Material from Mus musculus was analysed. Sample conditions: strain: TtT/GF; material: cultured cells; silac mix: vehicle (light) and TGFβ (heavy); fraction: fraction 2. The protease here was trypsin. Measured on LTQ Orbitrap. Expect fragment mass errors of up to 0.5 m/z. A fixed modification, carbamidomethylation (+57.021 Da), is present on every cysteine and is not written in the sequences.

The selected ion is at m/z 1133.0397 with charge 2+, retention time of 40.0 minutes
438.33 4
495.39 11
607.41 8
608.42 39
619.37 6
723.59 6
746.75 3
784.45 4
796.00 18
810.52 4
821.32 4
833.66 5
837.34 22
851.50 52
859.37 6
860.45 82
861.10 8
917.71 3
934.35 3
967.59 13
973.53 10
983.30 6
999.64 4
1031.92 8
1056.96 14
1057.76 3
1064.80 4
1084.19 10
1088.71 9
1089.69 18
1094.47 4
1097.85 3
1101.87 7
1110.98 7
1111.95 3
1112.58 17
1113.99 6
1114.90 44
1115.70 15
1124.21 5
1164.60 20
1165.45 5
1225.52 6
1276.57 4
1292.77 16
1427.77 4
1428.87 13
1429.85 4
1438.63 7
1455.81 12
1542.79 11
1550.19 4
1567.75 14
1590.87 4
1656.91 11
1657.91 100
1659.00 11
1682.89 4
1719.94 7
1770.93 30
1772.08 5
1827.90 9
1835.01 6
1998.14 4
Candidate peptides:
1) AMEVDER[Label:13C(6)]PTEQYSDIGGLDK[Label:13C(6)] | confident, 99%
Mods: a heavy SILAC label on R7 and a heavy SILAC label on K20; Calculated mass: 2264.0669 Da; Mass error: -0.9 ppm; Explained intensity: 71%; Bond coverage: 16 of 19; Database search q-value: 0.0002; From protein: 26S proteasome regulatory subunit 6A (Psmc3, O88685); Taxon: Mus musculus; Measured neutral mass: 2264.065 Da
Ion assignments: b14 at 1657.91; y15(2+) at 860.45; y15-H2O(2+) at 851.50; y6 at 608.42; b15 at 1770.93; b7 at 837.34; b10 at 1164.60; y14(2+) at 796.00; b11 at 1292.77; b19(2+) at 1056.96; y17(2+) at 967.59; y13 at 1428.87; b12 at 1455.81; b13 at 1542.79; b14 M+1 at 1659.00; y5 at 495.39; y9 at 973.53; b16 at 1827.90; y19-H2O(2+) at 1088.71; y18(2+) at 1031.92; y15 at 1719.94; b12-NH3 at 1438.63; y7 at 723.59; y16 at 1835.01; b15 M+1 at 1772.08; precursor-H2O(2+) at 1124.21; b10 M+1 at 1165.45; y14 at 1590.87; y8 at 810.52; a12 at 1427.77; y13 M+1 at 1429.85; b18 at 1998.14; y4 at 438.33; b18(2+) at 999.64; b8-NH3 at 917.71; y19(2+) at 1097.85